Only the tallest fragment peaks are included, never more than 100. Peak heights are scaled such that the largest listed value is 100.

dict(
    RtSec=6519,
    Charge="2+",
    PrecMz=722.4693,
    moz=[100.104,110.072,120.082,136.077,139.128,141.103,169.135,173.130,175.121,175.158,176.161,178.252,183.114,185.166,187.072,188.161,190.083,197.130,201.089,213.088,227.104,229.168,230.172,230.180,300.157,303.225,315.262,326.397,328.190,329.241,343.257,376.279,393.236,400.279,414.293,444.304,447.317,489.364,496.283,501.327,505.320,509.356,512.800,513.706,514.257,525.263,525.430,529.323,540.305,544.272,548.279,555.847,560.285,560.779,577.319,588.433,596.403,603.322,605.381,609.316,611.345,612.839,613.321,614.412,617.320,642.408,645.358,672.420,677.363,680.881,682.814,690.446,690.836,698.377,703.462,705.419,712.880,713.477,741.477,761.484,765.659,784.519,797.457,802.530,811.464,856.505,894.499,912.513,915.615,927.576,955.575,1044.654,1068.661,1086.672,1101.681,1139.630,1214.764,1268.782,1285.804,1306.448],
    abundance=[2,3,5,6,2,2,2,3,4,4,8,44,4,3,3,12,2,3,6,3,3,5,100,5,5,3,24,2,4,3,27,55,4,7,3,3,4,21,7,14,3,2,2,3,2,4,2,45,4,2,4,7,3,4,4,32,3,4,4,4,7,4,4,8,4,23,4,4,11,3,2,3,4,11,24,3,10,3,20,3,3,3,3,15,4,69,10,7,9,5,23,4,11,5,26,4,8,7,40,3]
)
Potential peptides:
1. (tmt)-IGQ(deam)IVDVIK(tmt), probability 99%
Monoisotopic mass: 1442.9114 Da | Share of listed intensity explained: 60% | From protein: Methyl-accepting chemotaxis sensory transducer (Dhaf_0686, B8FVW4) | Position in protein: 241-249
Assigned peaks: 187.072 internal GQ(deam) | 230.172 whole tag | 300.157 internal GQ(deam)I | 315.262 a1 | 328.190 internal IVD | 343.257 b1 | 376.279 y1 | 400.279 b2 | 489.364 y2 | 501.327 a3 | 529.323 b3 | 588.433 y3 | 614.412 a4 | 642.408 b4 | 703.462 y4 | 713.477 a5 | 741.477 b5 | 784.519 y5-H2O | 802.530 y5 | 856.505 b6 | 915.615 y6 | 927.576 a7 | 955.575 b7 | 1044.654 y7 | 1068.661 b8 | 1101.681 y8

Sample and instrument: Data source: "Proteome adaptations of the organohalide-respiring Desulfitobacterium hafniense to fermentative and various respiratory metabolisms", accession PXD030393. The material is from Desulfitobacterium hafniense DCB-2. Conditions of this sample: strain: DCB-2; material: cells; extract: OFF-Gel peptide fraction; fraction: 02. Protein digestion was performed with trypsin. Instrument and fragmentation method: Orbitrap Fusion Lumos, HCD.